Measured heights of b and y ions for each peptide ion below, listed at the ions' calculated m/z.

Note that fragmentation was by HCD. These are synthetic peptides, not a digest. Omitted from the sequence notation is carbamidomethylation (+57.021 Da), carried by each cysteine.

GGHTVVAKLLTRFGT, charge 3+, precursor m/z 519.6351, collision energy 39
m=115.050 i=10 b2
m=120.066 i=60 y1
m=177.087 i=10 y2
m=252.109 i=300 b3
m=324.155 i=20 y3
m=353.157 i=370 b4
m=432.259 i=40 b9^2+
m=452.225 i=330 b5
m=468.287 i=50 y8^2+
m=480.257 i=140 y4
m=503.806 i=20 y9^2+
m=551.294 i=210 b6
m=553.340 i=20 y10^2+
m=581.304 i=690 y5
m=602.874 i=10 y11^2+
m=622.331 i=150 b7
m=653.398 i=20 y12^2+
m=694.388 i=1000 y6
m=750.426 i=20 b8
m=807.472 i=630 y7
m=935.567 i=80 y8
m=1006.604 i=80 y9
m=1105.673 i=30 y10

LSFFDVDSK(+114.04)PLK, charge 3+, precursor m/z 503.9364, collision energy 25
m=147.113 i=380 y1
m=201.123 i=700 b2
m=260.197 i=160 y2
m=357.250 i=700 y3
m=450.761 i=220 y7^2+
m=495.260 i=310 b4
m=508.275 i=200 y8^2+
m=581.809 i=460 y9^2+
m=599.388 i=190 y4
m=610.287 i=300 b5
m=655.343 i=1000 y10^2+
m=686.420 i=450 y5
m=698.859 i=980 y11^2+
m=801.446 i=980 y6
m=900.515 i=290 y7
m=1015.542 i=500 y8
m=1162.610 i=180 y9

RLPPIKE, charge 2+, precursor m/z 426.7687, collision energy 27
m=148.060 i=60 y1
m=232.653 i=50 b4^2+
m=270.192 i=110 b2
m=276.155 i=280 y2
m=353.242 i=10 b6^2+
m=367.245 i=70 b3
m=464.298 i=20 b4
m=486.292 i=10 y4
m=577.382 i=1000 b5
m=583.345 i=40 y5
m=705.477 i=90 b6

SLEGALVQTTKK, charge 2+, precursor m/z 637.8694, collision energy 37
m=147.113 i=130 y1
m=201.123 i=1000 b2
m=275.208 i=190 y2
m=330.166 i=80 b3
m=352.719 i=30 y6^2+
m=376.255 i=210 y3
m=387.187 i=60 b4
m=409.261 i=50 y7^2+
m=444.779 i=30 y8^2+
m=458.225 i=90 b5
m=473.290 i=80 y9^2+
m=477.303 i=400 y4
m=537.811 i=70 y10^2+
m=571.309 i=50 b6
m=594.353 i=20 y11^2+
m=605.362 i=430 y5
m=670.377 i=10 b7
m=704.430 i=620 y6
m=817.514 i=430 y7
m=888.551 i=160 y8
m=945.573 i=680 y9
m=1074.615 i=530 y10

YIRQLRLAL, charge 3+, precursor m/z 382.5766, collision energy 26
m=132.102 i=150 y1
m=203.139 i=30 y2
m=277.155 i=10 b2
m=415.753 i=320 b6^2+
m=433.256 i=10 b3
m=435.288 i=590 y7^2+
m=472.295 i=180 b7^2+
m=491.830 i=1000 y8^2+
m=507.814 i=740 b8^2+
m=561.314 i=20 b4
m=585.408 i=40 y5
m=713.467 i=20 y6